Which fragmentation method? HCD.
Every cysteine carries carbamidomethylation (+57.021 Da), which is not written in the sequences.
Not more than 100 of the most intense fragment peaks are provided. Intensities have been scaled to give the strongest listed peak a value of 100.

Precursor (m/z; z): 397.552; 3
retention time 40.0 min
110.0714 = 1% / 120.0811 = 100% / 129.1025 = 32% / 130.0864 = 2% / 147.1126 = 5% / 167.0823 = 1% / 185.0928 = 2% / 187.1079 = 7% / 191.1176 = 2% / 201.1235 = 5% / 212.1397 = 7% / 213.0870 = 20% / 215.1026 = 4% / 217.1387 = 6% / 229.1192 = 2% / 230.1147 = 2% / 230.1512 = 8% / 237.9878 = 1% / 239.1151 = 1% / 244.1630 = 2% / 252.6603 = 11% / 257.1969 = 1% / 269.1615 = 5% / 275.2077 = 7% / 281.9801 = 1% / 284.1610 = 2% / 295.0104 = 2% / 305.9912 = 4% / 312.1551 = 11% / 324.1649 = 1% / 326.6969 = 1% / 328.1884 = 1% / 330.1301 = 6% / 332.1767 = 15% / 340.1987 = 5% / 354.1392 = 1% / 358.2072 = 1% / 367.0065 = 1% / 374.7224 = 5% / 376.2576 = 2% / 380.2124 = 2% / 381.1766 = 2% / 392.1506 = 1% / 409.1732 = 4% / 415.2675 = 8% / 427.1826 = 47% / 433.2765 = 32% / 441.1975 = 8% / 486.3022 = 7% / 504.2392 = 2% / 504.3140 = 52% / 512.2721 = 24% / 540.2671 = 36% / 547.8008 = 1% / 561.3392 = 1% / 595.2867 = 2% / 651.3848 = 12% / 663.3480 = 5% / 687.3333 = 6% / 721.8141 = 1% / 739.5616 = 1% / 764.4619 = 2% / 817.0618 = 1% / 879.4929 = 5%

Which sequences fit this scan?
1. PDVDLFAGTKK (99%)

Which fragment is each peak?
y1 = 147.1126; y2 = 275.2077; y3 = 376.2576; y4 = 433.2765; y5 = 504.3140; y5++ = 252.6603; y6 = 651.3848; y7 = 764.4619; y8 = 879.4929; b2 = 213.0870; b3 = 312.1551; b4 = 427.1826; b5 = 540.2671; b6 = 687.3333; y1-H2O = 129.1025; y1-NH3 = 130.0864; y2-H2O = 257.1969; y4-H2O = 415.2675; y5-H2O = 486.3022; b4-H2O = 409.1732; a2 = 185.0928; a3 = 284.1610; a5 = 512.2721; internal-DV-CO = 187.1079; internal-DL-CO = 201.1235; internal-TK-H2O = 212.1397; internal-DV = 215.1026; internal-DL = 229.1192; internal-AGT = 230.1147; internal-TK = 230.1512; internal-VDL = 328.1884; internal-DVD = 330.1301; internal-AGTK = 358.2072; Imm-F = 120.0811